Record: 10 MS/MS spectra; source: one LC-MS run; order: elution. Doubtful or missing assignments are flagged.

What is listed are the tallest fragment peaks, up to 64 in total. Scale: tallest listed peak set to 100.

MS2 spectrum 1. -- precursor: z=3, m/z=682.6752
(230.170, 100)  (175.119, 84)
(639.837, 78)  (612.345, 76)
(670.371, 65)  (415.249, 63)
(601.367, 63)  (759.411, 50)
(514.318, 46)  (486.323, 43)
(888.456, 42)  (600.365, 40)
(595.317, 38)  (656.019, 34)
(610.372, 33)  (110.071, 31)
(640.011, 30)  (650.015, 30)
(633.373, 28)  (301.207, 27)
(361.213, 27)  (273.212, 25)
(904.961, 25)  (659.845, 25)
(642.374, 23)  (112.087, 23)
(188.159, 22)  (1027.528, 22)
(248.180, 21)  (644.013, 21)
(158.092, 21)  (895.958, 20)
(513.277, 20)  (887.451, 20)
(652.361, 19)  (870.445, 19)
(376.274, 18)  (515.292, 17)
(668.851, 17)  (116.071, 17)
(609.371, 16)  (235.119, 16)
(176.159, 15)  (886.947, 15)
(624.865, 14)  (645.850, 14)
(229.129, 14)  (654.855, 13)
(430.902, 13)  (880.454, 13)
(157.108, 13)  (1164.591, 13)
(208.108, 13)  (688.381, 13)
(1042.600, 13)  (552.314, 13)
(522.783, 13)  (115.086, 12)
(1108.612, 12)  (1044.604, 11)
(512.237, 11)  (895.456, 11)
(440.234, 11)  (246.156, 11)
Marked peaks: 175.119 = y(1) +R, 246.156 = y(2) +A, 515.292 = y(5) +PAT, 612.345 = y(6) +P, 759.411 = y(7) +F, 888.456 = y(8) +E, 522.783 = y(9)^2 +R, 639.837 = y(11)^2 +PH, 301.207 = b(1) +[TMT6plex]-A, 415.249 = b(2) +N, 514.318 = b(3) +V, 157.108 = y(1)-H2O, 158.092 = y(1)-NH3, 229.129 = y(2)-NH3, 595.317 = y(6)-NH3, 870.445 = y(8)-H2O, 1027.528 = y(9)-NH3, 1164.591 = y(10)-NH3, 670.371 = b(5)-H3PO4, 668.851 = b(10)-H3PO4^2, 273.212 = a(1), 486.323 = a(3), 650.015 = prec-H3PO4^3, 235.119 = int(PH), 110.071 = immonium H, 112.087 = immonium R-NH3, 230.170 = intact tag
Proposed peptide: [TMT6plex]-ANVSS[Phospho]PHREFPPATAR
How sure: likely, 75%
Also possible: [TMT6plex]-ANVS[Phospho]SPHREFPPATAR (unlikely, 20%)
The doubt is over which residue is modified.

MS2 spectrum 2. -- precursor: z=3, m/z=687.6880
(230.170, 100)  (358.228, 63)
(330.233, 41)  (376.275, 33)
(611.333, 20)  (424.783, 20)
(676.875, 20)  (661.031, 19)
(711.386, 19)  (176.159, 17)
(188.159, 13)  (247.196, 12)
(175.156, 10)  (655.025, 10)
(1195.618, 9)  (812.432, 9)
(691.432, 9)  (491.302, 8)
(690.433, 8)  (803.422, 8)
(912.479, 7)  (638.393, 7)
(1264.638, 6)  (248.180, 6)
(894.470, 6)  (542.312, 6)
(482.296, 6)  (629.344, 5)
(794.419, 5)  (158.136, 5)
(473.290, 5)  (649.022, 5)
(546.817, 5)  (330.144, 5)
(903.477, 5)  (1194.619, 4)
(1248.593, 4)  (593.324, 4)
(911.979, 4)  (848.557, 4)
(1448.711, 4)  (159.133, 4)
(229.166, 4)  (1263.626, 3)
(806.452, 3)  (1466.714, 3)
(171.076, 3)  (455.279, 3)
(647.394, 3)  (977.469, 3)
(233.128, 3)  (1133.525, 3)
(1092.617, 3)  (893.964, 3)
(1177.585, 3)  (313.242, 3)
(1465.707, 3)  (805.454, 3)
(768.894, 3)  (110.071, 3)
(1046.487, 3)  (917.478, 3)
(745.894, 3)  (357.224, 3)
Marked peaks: 376.275 = y(1) +K[TMT6plex], 491.302 = y(2) +D, 848.557 = y(3) +K[TMT6plex], 424.783 = y(3)^2, 482.296 = y(4)^2 +D, 1092.617 = y(5) +E, 546.817 = y(5)^2, 676.875 = y(7)^2 +PY, 358.228 = b(1) +[TMT6plex]-Q, 455.279 = b(2) +P, 542.312 = b(3) +S, 473.290 = y(2)-H2O, 711.386 = y(8)-H3PO4^2, 803.422 = y(10)-H3PO4^2, 611.333 = b(4)-H3PO4, 330.233 = a(1), 655.025 = prec-H3PO4^3, 977.469 = int(PYEDK[TMT6plex]D), 230.170 = intact tag
Proposed peptide: [TMT6plex]-QPSS[Phospho]PYEDK[TMT6plex]DK[TMT6plex]
How sure: confident, 99%
Also possible: -

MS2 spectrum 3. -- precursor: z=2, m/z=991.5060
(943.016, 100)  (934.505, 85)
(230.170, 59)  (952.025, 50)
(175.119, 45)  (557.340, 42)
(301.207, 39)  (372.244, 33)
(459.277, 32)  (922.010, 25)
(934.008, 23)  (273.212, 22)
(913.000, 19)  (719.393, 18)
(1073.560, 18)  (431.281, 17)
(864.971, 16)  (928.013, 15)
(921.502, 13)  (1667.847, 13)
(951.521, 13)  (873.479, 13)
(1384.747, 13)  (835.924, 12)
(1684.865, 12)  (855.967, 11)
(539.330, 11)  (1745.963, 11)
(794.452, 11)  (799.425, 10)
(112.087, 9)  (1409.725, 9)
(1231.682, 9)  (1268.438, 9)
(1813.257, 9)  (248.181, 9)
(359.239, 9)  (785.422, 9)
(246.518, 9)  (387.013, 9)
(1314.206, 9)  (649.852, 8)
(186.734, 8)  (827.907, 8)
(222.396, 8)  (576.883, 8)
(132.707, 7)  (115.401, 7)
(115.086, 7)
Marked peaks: 175.119 = y(1) +R, 359.239 = y(3) +AI, 557.340 = y(5) +PT, 301.207 = b(1) +[TMT6plex]-A, 372.244 = b(2) +A, 459.277 = b(3) +S, 719.393 = b(5) +PY, 539.330 = y(5)-H2O, 794.452 = y(8)-H3PO4, 1073.560 = b(8)-NH3, 273.212 = a(1), 431.281 = a(3), 112.087 = immonium R-NH3, 230.170 = intact tag
Proposed peptide: [TMT6plex]-AASPYSQRPAS[Phospho]PTAIR
How sure: confident, 98%
Also possible: -

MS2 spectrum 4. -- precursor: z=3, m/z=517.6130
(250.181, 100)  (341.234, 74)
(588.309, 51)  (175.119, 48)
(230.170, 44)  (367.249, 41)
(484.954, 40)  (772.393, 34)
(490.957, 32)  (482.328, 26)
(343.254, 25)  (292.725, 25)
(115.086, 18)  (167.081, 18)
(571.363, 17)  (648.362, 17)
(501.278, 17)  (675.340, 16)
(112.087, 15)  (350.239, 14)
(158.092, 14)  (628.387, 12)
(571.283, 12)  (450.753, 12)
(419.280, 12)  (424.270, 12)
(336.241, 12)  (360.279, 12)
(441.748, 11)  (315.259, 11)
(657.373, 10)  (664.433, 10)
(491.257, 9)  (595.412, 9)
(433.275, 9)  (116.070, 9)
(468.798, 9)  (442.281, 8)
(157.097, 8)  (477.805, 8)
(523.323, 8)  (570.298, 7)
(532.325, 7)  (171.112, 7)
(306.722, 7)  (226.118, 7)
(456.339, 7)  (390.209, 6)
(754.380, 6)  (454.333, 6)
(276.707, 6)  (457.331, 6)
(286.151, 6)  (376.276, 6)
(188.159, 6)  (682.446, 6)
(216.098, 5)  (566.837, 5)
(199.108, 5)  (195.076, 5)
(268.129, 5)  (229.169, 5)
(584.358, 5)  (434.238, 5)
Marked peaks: 175.119 = y(1) +R, 390.209 = y(3) +SQ, 491.257 = y(4) +T, 588.309 = y(5) +P, 675.340 = y(6) +S, 772.393 = y(7) +P, 343.254 = b(1) +[TMT6plex]-L, 250.181 = b(2)^2 +R, 306.722 = b(3)^2 +L, 158.092 = y(1)-NH3, 286.151 = y(2)-NH3, 570.298 = y(5)-H2O, 571.283 = y(5)-NH3, 754.380 = y(7)-H2O, 482.328 = b(2)-NH3, 595.412 = b(3)-NH3, 341.234 = b(4)-H3PO4^2, 433.275 = b(6)-H3PO4^2, 532.325 = b(8)-H3PO4^2, 315.259 = a(1), 484.954 = prec-H3PO4^3, 171.112 = int(PT-CO), 199.108 = int(PT), 216.098 = int(SQ), 112.087 = immonium R-NH3, 230.170 = intact tag
Proposed peptide: [TMT6plex]-LRLS[Phospho]PSPTSQR
How sure: confident, 99%
Also possible: -

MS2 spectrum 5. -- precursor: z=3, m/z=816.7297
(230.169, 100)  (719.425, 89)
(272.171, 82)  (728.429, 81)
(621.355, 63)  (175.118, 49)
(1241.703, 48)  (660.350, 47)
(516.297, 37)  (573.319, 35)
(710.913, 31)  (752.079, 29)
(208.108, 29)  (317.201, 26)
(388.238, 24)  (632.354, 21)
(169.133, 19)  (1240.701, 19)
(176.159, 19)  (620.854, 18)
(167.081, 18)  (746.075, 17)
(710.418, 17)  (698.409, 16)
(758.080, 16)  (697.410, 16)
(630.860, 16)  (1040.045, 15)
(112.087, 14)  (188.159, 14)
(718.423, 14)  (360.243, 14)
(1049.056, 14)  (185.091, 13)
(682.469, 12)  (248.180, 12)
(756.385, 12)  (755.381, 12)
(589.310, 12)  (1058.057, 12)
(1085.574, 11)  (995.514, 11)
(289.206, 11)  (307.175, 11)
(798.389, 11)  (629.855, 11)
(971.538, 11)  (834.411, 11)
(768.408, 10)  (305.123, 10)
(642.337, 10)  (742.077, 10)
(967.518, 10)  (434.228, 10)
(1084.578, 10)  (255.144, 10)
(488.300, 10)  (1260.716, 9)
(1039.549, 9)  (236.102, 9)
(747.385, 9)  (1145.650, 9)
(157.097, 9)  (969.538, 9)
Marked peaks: 175.118 = y(1) +R, 272.171 = y(2) +P, 317.201 = b(1) +[TMT6plex]-S, 388.238 = b(2) +A, 516.297 = b(3) +Q, 573.319 = b(4) +G, 660.350 = b(5) +S, 747.385 = b(6) +S, 255.144 = y(2)-NH3, 1240.701 = y(9)-H3PO4, 620.854 = y(9)-H3PO4^2, 642.337 = b(5)-H2O, 289.206 = a(1), 360.243 = a(2), 488.300 = a(3), 632.354 = a(5), 112.087 = immonium R-NH3, 230.169 = intact tag
Proposed peptide: [TMT6plex]-SAQGSSS[Phospho]PVPSMVQK[TMT6plex]S[Phospho]PR
How sure: probable, 85%
Also possible: [TMT6plex]-SAQGSSS[Phospho]PVPS[Phospho]MVQK[TMT6plex]SPR (unlikely, 10%)
The doubt is over which residue is modified.

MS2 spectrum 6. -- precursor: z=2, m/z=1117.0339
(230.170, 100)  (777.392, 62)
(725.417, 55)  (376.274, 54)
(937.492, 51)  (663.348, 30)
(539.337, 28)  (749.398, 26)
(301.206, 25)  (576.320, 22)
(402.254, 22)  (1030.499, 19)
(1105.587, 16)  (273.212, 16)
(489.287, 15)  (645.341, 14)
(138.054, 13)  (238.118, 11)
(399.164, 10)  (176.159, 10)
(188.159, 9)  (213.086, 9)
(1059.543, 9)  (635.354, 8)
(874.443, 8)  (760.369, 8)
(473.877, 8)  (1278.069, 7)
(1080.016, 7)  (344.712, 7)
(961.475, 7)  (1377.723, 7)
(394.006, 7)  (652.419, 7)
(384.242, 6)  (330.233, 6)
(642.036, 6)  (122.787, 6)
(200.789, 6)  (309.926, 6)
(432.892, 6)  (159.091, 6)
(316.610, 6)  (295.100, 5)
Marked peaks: 376.274 = y(1) +K[TMT6plex], 539.337 = y(2) +Y, 725.417 = y(3) +W, 937.492 = y(5) +PD, 1105.587 = y(7) +PA, 301.206 = b(1) +[TMT6plex]-A, 402.254 = b(2) +T, 489.287 = b(3) +S, 576.320 = b(4) +S, 663.348 = b(5) +S, 777.392 = b(6) +N, 874.443 = b(7) +P, 961.475 = b(8) +S, 384.242 = b(2)-H2O, 645.341 = b(5)-H2O, 760.369 = b(6)-NH3, 1030.499 = b(9)-H3PO4, 273.212 = a(1), 635.354 = a(5), 749.398 = a(6), 213.086 = int(PD), 399.164 = int(PDW), 159.091 = immonium W, 230.170 = intact tag
Proposed peptide: [TMT6plex]-ATSSSNPSS[Phospho]PAPDWYK[TMT6plex]
How sure: confident, 98%
Also possible: -

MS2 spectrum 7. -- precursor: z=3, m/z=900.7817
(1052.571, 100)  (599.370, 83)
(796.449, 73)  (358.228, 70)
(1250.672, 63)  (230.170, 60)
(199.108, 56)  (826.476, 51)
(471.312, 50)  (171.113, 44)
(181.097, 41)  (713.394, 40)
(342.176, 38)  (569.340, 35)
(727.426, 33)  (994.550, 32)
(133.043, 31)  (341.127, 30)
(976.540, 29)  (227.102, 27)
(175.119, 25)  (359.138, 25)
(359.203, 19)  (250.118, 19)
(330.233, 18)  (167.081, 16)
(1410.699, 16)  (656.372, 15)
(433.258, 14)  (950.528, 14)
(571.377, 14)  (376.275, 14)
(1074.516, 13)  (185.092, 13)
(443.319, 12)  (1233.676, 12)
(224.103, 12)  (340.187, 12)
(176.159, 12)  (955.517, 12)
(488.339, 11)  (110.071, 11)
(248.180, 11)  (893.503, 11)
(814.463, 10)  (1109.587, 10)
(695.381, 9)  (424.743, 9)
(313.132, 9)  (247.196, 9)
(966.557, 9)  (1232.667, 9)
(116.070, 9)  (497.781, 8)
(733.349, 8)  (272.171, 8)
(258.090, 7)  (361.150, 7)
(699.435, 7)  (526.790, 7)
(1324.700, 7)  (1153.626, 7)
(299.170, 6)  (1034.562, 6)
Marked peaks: 175.119 = y(1) +R, 359.203 = y(3) +PS, 569.340 = y(5) +PL, 656.372 = y(6) +S, 713.394 = y(7) +G, 826.476 = y(8) +L, 955.517 = y(9) +E, 1052.571 = y(10) +P, 526.790 = y(10)^2, 1153.626 = y(11) +T, 1250.672 = y(12) +P, 1410.699 = y(13) +C[Carbamidomethyl], 358.228 = b(1) +[TMT6plex]-Q, 471.312 = b(2) +L, 599.370 = b(3) +Q, 727.426 = b(4) +Q, 342.176 = y(3)-NH3, 695.381 = y(7)-H2O, 1034.562 = y(10)-H2O, 1232.667 = y(12)-H2O, 796.449 = b(5)-H3PO4, 893.503 = b(6)-H3PO4, 994.550 = b(7)-H3PO4, 1074.516 = b(7)-H2O, 330.233 = a(1), 443.319 = a(2), 571.377 = a(3), 699.435 = a(4), 167.081 = int(SP-H2O), 171.113 = int(LG), 181.097 = int(PT-H2O), 185.092 = int(SP), 199.108 = int(PT), 227.102 = int(PE), 258.090 = int(C[Carbamidomethyl]P), 340.187 = int(PEL), 341.127 = int(PTC[Carbamidomethyl]-H2O), 359.138 = int(PTC[Carbamidomethyl]), 133.043 = immonium C(cam), 230.170 = intact tag, 1233.676 = y(12)-H2O isotope
Proposed peptide: [TMT6plex]-QLQQS[Phospho]PTPTC[Carbamidomethyl]PTPELGSPLPSR
How sure: likely, 75%
Also possible: [TMT6plex]-QLQQSPT[Phospho]PTC[Carbamidomethyl]PTPELGSPLPSR (unlikely, 20%)
The doubt is over which residue is modified.

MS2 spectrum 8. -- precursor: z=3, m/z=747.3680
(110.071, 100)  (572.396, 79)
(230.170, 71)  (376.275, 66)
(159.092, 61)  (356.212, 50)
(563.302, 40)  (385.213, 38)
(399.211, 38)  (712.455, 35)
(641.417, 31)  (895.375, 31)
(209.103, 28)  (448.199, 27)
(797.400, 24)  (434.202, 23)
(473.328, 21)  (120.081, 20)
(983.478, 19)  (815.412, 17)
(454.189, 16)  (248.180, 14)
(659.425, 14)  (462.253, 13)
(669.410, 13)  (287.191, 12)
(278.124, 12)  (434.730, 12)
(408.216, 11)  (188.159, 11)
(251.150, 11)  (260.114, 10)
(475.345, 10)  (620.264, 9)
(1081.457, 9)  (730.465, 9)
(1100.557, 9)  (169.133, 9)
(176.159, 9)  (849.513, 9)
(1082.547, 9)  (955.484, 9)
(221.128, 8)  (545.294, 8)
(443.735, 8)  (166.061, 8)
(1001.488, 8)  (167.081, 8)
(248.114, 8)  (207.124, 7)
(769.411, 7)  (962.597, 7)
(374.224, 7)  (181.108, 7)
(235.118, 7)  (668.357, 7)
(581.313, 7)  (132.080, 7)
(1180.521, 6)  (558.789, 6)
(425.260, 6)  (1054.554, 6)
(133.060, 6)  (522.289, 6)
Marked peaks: 376.275 = y(1) +K[TMT6plex], 475.345 = y(2) +V, 572.396 = y(3) +P, 287.191 = b(1) +[TMT6plex]-G, 454.189 = b(2) +S[Phospho], 895.375 = b(6), 1081.457 = b(7) +W, 1180.521 = b(8) +V, 641.417 = y(4)-H3PO4, 712.455 = y(5)-H3PO4, 849.513 = y(6)-H3PO4, 425.260 = y(6)-H3PO4^2, 962.597 = y(7)-H3PO4, 356.212 = b(2)-H3PO4, 620.264 = b(4)-H2O, 668.357 = b(5)-H3PO4, 797.400 = b(6)-H3PO4, 983.478 = b(7)-H3PO4, 1082.547 = b(8)-H3PO4, 181.108 = int(HA-CO), 209.103 = int(HA), 251.150 = int(IH), 110.071 = immonium H, 159.092 = immonium W, 230.170 = intact tag
Proposed peptide: [TMT6plex]-GS[Phospho]PSQEWVIHAS[Phospho]PVK[TMT6plex]
How sure: confident, 98%
Also possible: -

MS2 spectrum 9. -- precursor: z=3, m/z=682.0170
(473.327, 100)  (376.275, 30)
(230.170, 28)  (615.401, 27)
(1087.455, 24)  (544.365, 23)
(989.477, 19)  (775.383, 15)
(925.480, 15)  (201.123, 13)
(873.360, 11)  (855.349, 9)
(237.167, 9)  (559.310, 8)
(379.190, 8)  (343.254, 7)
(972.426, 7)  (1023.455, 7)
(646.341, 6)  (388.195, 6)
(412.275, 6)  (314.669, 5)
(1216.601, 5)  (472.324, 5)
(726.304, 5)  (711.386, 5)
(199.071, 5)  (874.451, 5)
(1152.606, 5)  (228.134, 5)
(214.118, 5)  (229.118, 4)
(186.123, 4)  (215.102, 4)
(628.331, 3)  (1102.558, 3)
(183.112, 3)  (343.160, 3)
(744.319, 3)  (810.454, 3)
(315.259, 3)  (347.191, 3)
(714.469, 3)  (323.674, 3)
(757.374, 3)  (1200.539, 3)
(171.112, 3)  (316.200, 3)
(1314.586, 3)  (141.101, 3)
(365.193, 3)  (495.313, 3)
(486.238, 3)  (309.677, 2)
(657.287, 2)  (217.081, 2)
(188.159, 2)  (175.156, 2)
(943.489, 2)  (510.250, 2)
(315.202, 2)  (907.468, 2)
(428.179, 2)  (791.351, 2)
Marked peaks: 376.275 = y(1) +K[TMT6plex], 473.327 = y(2) +P, 237.167 = y(2)^2, 343.254 = b(1) +[TMT6plex]-I, 510.250 = b(2) +S[Phospho], 657.287 = b(3) +M[Oxidation], 1314.586 = b(9), 412.275 = b(2)-H3PO4, 559.310 = b(3)-H3PO4, 1216.601 = b(9)-H3PO4, 315.259 = a(1), 343.160 = int(QDV), 230.170 = intact tag
Proposed peptide: [TMT6plex]-IS[Phospho]M[Oxidation]QDVDLSLGSPK[TMT6plex]
How sure: probable, 90%
Also possible: -

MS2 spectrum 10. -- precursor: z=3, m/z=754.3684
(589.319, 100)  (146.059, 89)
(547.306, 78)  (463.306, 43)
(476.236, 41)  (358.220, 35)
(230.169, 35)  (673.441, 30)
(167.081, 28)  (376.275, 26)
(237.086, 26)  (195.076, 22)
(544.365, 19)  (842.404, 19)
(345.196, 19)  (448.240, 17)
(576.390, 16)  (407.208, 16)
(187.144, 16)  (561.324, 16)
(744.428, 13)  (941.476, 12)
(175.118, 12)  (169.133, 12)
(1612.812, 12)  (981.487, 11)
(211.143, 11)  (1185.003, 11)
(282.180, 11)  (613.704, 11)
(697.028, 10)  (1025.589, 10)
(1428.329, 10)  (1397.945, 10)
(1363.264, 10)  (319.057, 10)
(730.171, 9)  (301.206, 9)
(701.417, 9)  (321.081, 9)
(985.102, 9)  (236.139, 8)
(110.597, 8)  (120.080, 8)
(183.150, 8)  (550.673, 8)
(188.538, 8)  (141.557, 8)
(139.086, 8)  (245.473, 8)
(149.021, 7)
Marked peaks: 376.275 = y(1) +K[TMT6plex], 463.306 = y(2) +S, 576.390 = y(3) +L, 673.441 = y(4) +P, 345.196 = b(1) +[TMT6plex]-D, 476.236 = b(2) +M, 589.319 = b(3) +L, 981.487 = b(7)-H3PO4, 448.240 = a(2), 561.324 = a(3), 230.169 = intact tag
Proposed peptide: [TMT6plex]-DMLPS[Phospho]PEQTLS[Phospho]PLSK[TMT6plex]
How sure: probable, 85%
Also possible: [TMT6plex]-DMLPS[Phospho]PEQT[Phospho]LSPLSK[TMT6plex] (unlikely, 10%)
The doubt is over which residue is modified.

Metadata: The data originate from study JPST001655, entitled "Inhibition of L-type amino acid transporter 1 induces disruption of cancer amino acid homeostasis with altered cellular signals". The sample material stems from Homo sapiens. Recorded for this sample: material: biliary tract cancer cells; strain: KKU-100; time: 30 min; extract: Fe(III)-IMAC phosphopeptide enrichment. Proteins were proteolysed with trypsin. Recorded on Q Exactive.